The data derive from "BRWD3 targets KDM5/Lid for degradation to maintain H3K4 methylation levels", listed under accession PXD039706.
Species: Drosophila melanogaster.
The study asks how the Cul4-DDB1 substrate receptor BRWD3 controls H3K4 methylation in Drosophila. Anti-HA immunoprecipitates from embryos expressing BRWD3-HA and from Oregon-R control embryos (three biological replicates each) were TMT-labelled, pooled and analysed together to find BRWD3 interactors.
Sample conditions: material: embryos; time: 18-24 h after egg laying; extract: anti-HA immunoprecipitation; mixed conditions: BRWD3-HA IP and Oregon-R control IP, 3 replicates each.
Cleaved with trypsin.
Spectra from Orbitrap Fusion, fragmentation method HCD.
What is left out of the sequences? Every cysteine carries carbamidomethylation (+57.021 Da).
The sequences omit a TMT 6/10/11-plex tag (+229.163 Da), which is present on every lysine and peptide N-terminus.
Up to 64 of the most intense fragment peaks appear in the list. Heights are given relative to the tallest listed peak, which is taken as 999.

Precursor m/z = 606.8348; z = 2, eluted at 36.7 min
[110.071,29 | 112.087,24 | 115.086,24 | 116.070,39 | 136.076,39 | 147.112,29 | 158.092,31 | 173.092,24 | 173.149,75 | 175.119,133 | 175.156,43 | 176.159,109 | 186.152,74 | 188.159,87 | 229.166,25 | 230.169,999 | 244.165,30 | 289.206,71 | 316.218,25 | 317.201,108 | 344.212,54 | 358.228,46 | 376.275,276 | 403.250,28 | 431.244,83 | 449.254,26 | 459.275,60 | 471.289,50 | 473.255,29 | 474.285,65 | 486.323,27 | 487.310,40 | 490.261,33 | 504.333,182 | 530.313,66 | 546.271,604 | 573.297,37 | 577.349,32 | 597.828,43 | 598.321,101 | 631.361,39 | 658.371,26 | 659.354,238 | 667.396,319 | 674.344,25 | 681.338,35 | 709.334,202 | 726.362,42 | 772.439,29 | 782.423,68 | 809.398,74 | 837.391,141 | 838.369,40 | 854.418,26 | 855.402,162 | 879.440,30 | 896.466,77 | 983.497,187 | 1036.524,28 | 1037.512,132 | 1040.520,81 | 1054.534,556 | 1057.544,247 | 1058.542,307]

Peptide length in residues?
7 amino acid residues.

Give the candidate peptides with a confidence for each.
SNDFSGK (very likely, 90%)

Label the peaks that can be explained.
whole tag 230.169; a(1) 289.206; b(1) 317.201; y(1) 376.275; a(2) 403.250; b(2) 431.244; b(3) 546.271; p-H2O++ 597.828; p-NH3++ 598.321; y(4) 667.396; y(5) 782.423; a(6) 809.398; b(6) 837.391; y(6)-NH3 879.440; y(6) 896.466

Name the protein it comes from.
non-specific serine/threonine protein kinase (sti, M9PI41), residues 436 to 442.